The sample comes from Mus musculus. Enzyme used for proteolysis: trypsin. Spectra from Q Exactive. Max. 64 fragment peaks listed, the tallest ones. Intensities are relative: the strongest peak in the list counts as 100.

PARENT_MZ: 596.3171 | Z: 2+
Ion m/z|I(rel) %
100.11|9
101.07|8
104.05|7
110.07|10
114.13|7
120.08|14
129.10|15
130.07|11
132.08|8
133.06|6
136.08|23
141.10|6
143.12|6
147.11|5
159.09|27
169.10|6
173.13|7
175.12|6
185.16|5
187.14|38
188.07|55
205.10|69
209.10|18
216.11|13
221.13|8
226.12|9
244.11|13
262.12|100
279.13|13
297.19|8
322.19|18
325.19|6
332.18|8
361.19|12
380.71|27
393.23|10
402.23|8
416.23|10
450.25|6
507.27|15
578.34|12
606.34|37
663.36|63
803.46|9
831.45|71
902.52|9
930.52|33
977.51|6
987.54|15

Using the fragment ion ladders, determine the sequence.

Neutral mass 1190.620 Da (precursor m/z 596.3171, 2+).

y ladder (C-terminus first), start = water + proton (19.018):
y1 205.10: +186.08 = W
y2 262.12: +57.02 = G
y3 361.19: +99.07 = V
What remains between the final y ion and the whole peptide (MH+)? 830.44 = a gap, left open

For the b series, read from the N-terminus and start from a proton (1.007):
b2 209.10: +208.09 = a gap, perhaps A + H
b3 322.19: +113.09 = L/I
b4 393.23: +71.04 = A
b5 450.25: +57.02 = G
b6 507.27: +57.02 = G
b7 606.34: +99.07 = V
b8 663.36: +57.02 = G
b10 831.45: +168.09 = a gap, perhaps A + P
b11 930.52: +99.07 = V
b12 987.54: +57.02 = G
Last b ion to MH+ minus water: 186.08 = W

Together the steps give <gap 208.09>LAGGVG<gap 168.09>VGW, with each open stretch written as its mass. L = Leu or Ile.

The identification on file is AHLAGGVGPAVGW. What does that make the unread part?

208.09 = AH (calculated 208.096)
168.09 = PA (calculated 168.090)
Total: 1190.620 Da calculated, 1190.620 Da from the precursor.

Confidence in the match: 99%
Peak labels: Imm-H (110.07); internal-PA-CO (141.10); Imm-W (159.09); internal-PA (169.10); y1 (205.10); b2 (209.10); internal-GPA (226.12); y2-H2O (244.11); y2 (262.12); b3 (322.19); internal-VGPA (325.19); b8 2+ (332.18); y3 (361.19); b9 2+ (380.71); b4 (393.23); b10 2+ (416.23); b5 (450.25); b6 (507.27); a7 (578.34); b7 (606.34); b8 (663.36); a10 (803.46); b10 (831.45); a11 (902.52); b11 (930.52); b12 (987.54)